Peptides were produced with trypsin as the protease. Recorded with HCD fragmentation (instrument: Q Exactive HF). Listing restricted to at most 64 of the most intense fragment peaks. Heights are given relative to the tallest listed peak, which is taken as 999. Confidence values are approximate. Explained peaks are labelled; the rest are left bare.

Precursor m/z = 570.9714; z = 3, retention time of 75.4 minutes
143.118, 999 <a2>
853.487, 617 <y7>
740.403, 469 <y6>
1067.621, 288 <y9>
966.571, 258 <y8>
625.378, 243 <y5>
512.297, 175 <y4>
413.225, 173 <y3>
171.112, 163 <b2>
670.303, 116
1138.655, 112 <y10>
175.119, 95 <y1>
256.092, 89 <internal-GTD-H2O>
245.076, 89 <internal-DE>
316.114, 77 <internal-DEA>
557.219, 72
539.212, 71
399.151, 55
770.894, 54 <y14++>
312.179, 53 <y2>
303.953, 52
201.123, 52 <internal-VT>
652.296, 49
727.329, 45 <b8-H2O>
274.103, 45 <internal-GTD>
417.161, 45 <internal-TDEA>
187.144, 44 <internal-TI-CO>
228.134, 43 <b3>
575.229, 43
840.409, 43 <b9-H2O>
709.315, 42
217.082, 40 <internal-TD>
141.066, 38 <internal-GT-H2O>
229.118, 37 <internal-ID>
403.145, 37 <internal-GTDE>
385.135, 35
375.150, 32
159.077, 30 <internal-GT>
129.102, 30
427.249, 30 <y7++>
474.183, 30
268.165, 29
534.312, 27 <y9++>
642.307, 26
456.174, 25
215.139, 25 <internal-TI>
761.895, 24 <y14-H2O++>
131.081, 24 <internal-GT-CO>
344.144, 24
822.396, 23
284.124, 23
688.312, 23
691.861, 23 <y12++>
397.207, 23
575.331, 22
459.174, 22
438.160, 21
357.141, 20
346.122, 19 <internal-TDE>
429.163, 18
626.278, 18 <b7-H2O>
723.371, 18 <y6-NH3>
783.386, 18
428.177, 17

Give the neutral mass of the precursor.
That works out to 1709.892 Da: (m/z − 1.00728) × 3.

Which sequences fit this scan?
GIGTDEATIIDIVTHR - confident, 99%

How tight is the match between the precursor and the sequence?
Taking 570.9722 as the calculated m/z, the error equals -1.4 ppm.

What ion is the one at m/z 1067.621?
At m/z 1067.621 the ion is y9, which denotes the last 9 residues (TIIDIVTHR), charge 1+.